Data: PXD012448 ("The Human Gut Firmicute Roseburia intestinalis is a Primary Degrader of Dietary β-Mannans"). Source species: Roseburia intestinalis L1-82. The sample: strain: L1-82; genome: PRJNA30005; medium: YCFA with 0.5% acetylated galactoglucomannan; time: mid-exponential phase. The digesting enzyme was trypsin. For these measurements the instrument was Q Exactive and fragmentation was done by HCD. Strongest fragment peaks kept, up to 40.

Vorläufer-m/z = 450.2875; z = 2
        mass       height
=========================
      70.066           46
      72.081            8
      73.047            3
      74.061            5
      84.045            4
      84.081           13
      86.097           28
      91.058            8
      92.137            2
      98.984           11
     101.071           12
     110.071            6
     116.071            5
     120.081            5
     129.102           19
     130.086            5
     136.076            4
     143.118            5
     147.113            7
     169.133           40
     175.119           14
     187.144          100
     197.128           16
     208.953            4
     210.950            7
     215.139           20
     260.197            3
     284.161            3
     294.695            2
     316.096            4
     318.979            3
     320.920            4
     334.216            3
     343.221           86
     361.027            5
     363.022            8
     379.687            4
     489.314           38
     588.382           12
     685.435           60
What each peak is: 175.12 -> y1 | 489.31 -> y4 | 588.38 -> y5 | 294.70 -> y5^2 | 685.44 -> y6 | 343.22 -> y6^2 | 215.14 -> b2 | 334.22 -> y6-H2O^2 | 197.13 -> b2-H2O | 74.06 -> a1 | 187.14 -> a2 | 284.16 -> int PVS | 70.07 -> Imm-P | 72.08 -> Imm-V | 84.08 -> Imm-K-NH3 | 86.10 -> Imm-L/I
Assignment: TLPVSVKR
Match confidence: secure, 98%
Elemental formula: C40H74N12O11
Theoretical neutral mass: 898.5600 Da
Protein's organism: Roseburia intestinalis
Neutral mass: 898.560 Da
Stretches of unproven order: T1-L2, S5-K7